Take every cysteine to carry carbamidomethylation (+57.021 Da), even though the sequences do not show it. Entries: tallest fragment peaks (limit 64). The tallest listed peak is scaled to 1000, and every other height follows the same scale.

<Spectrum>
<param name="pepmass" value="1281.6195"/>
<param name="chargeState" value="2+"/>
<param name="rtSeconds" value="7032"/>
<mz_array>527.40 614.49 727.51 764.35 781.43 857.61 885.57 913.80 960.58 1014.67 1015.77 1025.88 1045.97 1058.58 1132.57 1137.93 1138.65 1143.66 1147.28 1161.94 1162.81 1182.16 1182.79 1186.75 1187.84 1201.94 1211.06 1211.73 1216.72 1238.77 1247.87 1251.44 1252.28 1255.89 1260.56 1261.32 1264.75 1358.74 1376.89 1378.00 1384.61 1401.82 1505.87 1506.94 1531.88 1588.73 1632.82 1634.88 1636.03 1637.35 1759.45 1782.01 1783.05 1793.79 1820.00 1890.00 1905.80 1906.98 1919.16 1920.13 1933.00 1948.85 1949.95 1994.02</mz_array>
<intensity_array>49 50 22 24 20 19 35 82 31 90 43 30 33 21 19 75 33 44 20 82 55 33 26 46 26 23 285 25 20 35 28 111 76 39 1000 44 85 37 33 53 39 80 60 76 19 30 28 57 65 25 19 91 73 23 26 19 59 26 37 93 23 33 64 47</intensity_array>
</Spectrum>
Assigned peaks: 527.40 [y5], 614.49 [y6 +S], 727.51 [y7 +I], 913.80 [y9 +GE], 1014.67 [y10 +T], 1161.94 [y11 +F], 1376.89 [y14 +SGA], 1505.87 [y15 +E], 1634.88 [y16 +E], 1782.01 [y17 +F], 1919.16 [y18 +H], 1182.16 [y22^2], 1211.06 [y23^2 +G], 781.43 [b7], 1186.75 [b10 +FEE], 1401.82 [b13 +SGA], 1948.85 [b18], 1358.74 [y14-H2O], 764.35 [b7-NH3], 1384.61 [b13-NH3], 1531.88 [b14-NH3], 1632.82 [b15-NH3], 1015.77 [y10 13C], 1162.81 [y11 13C], 1187.84 [b10 13C], 1636.03 [y16 13C], 1783.05 [y17 13C]
Sequence: (carb)-VGAQNMHFEESGAFTGEISPVALK [probable]
Mods: carbamylation on the N-terminus; Elemental formula: C112H172N30O37S; Mass error: +0.9 ppm; Explained intensity: 39%; Observed mass: 2561.224 Da; Residues whose order the peaks leave open: A3-M6, S11-A13, G16-E17, P20-K24

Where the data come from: The sample was obtained from Bacillus subtilis subsp. subtilis str. 168. Recorded for this sample: strain: 168 trp+; material: cells; extract: Lys-C digest; method: LTQ Orbitrap Elite, CID. Ion dissociation was performed by CID. Fragments were measured at unit resolution, so match them within 0.5 m/z.